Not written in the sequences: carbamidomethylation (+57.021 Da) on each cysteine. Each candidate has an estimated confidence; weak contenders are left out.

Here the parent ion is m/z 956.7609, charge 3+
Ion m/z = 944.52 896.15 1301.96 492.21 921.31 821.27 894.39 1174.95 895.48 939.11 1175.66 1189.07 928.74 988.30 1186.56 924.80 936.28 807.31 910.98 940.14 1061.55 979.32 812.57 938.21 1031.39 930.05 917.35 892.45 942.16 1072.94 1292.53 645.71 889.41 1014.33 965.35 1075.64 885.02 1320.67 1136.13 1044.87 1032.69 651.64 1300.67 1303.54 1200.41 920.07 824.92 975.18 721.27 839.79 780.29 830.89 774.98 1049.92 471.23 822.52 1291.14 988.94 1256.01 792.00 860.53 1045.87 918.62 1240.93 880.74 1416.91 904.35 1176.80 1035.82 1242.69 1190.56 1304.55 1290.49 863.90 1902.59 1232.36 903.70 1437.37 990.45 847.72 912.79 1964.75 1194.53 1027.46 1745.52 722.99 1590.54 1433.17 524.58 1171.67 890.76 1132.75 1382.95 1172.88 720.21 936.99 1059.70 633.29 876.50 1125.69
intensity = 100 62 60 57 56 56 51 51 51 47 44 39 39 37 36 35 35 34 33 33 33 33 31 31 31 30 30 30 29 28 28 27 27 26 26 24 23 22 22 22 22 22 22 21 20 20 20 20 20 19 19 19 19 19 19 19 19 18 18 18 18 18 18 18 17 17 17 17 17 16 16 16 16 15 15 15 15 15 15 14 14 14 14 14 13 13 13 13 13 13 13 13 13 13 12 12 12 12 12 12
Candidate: KTEYEEPLALEQENDNASSDISDDR (0.99)
Formula: C117H182N32O52
Mass error: +1.0 ppm
Explained intensity: 21%
Bond coverage: 13 of 24
Species: Ceratopteris richardii
Neutral mass: 2867.261 Da
Ions assigned:
492.21: y4
894.39: y8
1189.07: b21^2+
988.30: b17^2+
807.31: y7
1061.55: b9
1031.39: b18^2+
965.35: y9
1044.87: y19^2+
1303.54: b11
780.29: b6
1256.01: y22^2+
904.35: y16^2+
1304.55: b11 iso1
1290.49: y12-H2O or b23^2+
990.45: b8
847.72: y15^2+
1194.53: y11
1132.75: b20^2+
720.21: y6
633.29: b5-H2O

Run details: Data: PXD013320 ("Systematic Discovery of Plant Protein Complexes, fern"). This one is from Ceratopteris richardii. Conditions of this sample: run type: fraction series; material: frond extract; extract: native extract, size exclusion chromatography. The proteins underwent trypsin digestion. Instrument used: Orbitrap Fusion. The fragment scans are low resolution (about ±0.5 m/z).